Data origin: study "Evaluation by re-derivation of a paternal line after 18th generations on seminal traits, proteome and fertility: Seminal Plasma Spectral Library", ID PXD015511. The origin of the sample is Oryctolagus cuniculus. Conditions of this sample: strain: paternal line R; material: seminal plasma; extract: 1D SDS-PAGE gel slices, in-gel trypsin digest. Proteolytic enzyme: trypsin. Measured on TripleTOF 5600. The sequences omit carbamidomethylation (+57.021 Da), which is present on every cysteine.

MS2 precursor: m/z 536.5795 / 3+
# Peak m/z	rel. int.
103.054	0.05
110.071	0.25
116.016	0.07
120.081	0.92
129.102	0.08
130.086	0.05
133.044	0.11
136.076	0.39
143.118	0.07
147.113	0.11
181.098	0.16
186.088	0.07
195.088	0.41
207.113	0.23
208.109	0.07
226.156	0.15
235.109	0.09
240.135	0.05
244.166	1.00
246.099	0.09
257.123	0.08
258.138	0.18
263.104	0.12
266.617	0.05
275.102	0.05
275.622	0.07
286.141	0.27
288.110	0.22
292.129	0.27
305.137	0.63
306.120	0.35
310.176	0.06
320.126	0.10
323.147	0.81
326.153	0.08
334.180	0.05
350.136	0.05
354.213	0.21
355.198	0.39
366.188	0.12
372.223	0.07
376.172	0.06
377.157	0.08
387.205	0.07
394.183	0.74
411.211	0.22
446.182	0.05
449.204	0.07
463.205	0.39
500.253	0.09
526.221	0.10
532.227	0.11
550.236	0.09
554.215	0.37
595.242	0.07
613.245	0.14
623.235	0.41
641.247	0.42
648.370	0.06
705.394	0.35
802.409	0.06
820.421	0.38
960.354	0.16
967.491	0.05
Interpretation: HGQACSFDGIYQPK
Assignment confidence: confident
Precursor mass error: -2.0 ppm
Explained intensity: 80%
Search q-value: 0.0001
Organism: Oryctolagus cuniculus
Measured neutral mass: 1606.717 Da
Residues the ladder does not order: H1-G2, I10-Y11
Fragment annotation:
147.113: y1
244.166: y2
372.223: y3
648.370: y5
705.394: y6
820.421: y7
967.491: y8
195.088: b2
323.147: b3
394.183: b4
554.215: b5
641.247: b6
129.102: y1-H2O
130.086: y1-NH3
226.156: y2-H2O
354.213: y3-H2O
355.198: y3-NH3
802.409: y7-H2O
305.137: b3-H2O
306.120: b3-NH3
376.172: b4-H2O
377.157: b4-NH3
623.235: b6-H2O
366.188: a4
526.221: a5
186.088: GQ internal
207.113: SF-CO internal
235.109: SF internal
257.123: GQA internal
263.104: FD internal
286.141: DGI internal
292.129: YQ internal
320.126: FDG internal
350.136: SFD internal
449.204: DGIY internal
110.071: imm H
120.081: imm F
133.044: imm C(cam)
136.076: imm Y